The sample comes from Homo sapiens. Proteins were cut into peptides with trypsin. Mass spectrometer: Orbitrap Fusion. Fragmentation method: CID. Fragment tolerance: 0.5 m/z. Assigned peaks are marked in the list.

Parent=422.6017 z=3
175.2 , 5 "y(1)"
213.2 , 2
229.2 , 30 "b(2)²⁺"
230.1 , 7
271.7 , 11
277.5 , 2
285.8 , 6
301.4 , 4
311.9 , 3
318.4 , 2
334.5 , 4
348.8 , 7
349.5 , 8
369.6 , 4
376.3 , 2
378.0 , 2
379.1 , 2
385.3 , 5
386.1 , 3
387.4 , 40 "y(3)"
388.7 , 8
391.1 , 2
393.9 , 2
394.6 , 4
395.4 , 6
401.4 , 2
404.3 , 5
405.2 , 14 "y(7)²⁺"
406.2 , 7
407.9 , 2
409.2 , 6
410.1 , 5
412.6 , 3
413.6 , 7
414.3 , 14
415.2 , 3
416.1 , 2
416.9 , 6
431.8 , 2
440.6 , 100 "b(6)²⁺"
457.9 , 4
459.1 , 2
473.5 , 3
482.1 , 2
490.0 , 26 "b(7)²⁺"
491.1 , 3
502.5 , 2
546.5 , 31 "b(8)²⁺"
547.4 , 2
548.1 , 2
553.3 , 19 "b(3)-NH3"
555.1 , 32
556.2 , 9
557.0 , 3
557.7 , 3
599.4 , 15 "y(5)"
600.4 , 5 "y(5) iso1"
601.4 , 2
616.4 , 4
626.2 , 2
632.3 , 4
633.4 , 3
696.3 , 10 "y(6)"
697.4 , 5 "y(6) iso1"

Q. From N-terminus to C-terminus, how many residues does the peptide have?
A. Length: 9 residues.

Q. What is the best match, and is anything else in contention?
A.
1) (tmt)-ARLPPDVLR	0.99

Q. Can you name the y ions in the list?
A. y1, y3, y5, y6 and y7.

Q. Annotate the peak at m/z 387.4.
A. m/z 387.4 is due to y(3), that is, the last 3 residues (VLR), charge 1+.